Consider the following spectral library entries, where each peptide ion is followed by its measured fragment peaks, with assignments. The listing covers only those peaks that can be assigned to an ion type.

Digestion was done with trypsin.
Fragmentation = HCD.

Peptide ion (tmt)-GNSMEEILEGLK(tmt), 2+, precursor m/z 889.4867
230.169	100	tag ion
287.190	13	b1
373.237	8	a2
376.273	50	y1
401.232	16	b2
460.269	14	a3
488.263	22	b3
489.357	10	y2
546.377	42	y3
591.307	13	a4
619.302	18	b4
675.418	22	y4
720.348	14	a5
748.343	38	b5
788.501	26	y5
849.390	25	a6
877.384	92	b6
901.584	11	y6
962.472	13	a7
990.468	48	b7
1030.624	9	y7
1103.550	25	b8
1232.593	22	b9
1289.615	14	b10
Estimated confidence: 99%

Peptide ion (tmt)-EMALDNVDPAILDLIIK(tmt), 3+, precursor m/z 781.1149
141.101	16	int PA-CO
169.096	37	int PA
185.091	4	int DP-CO
213.086	8	int DP
229.117	7	int LD
230.076	6	int DN
230.169	18	tag ion
282.179	13	int PAI
284.122	21	int DPA
342.200	12	int ILD
359.210	8	b1
376.273	60	y1
397.206	7	int DPAI
489.356	81	y2
490.250	13	b2
510.289	14	int PAILD
533.292	4	a3
561.286	38	b3
602.439	44	y3
674.369	34	b4
715.522	23	y4
789.395	51	b5
830.548	28	y5
903.436	59	b6
943.631	22	y6
974.510	8	a7
1002.504	32	b7
1099.520	5	b8-H2O
1100.507	7	b8-NH3
1117.530	100	b8
1224.803	4	y9
1285.619	16	b10
Estimated confidence: 99%

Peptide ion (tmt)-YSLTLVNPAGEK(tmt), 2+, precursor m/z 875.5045
230.169	100	tag ion
365.236	18	a1
376.273	31	y1
393.231	28	b1
452.267	10	a2
480.262	41	b2
505.315	8	y2
562.335	32	y3
565.351	17	a3
593.345	34	b3
633.372	12	y4
666.398	12	a4
676.382	15	b4-H2O
694.392	76	b4
712.412	6	y5-H2O
730.424	88	y5
779.480	13	a5
789.464	17	b5-H2O
807.475	56	b5
827.441	8	y6-NH3
844.466	38	y6
878.550	5	a6
906.541	34	b6
943.532	17	y7
992.587	4	a7
1020.584	28	b7
1056.618	10	y8
1157.665	9	y9
1357.780	5	y11
Estimated confidence: 99%

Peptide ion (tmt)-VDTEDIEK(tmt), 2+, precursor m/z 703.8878
230.169	100	tag ion
301.242	11	a1
329.236	7	b1
376.273	39	y1
444.263	17	b2
505.314	10	y2
545.309	5	b3
618.397	15	y3
789.375	26	b5
902.461	7	b6
963.514	6	y6
1031.501	5	b7
Estimated confidence: 99%

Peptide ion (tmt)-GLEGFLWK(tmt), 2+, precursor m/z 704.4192
120.080	19	immonium F
159.091	9	immonium W
230.169	100	tag ion
259.195	6	a1
287.190	26	b1
372.279	20	a2
376.273	49	y1
400.273	22	b2
501.320	12	a3
529.315	26	b3
562.351	37	y2
586.336	28	b4
675.434	18	y3
733.402	55	b5
818.490	13	a6
846.485	38	b6
879.523	17	y5
1004.570	8	a7
1008.563	8	y6
1032.563	8	b7
Estimated confidence: 99%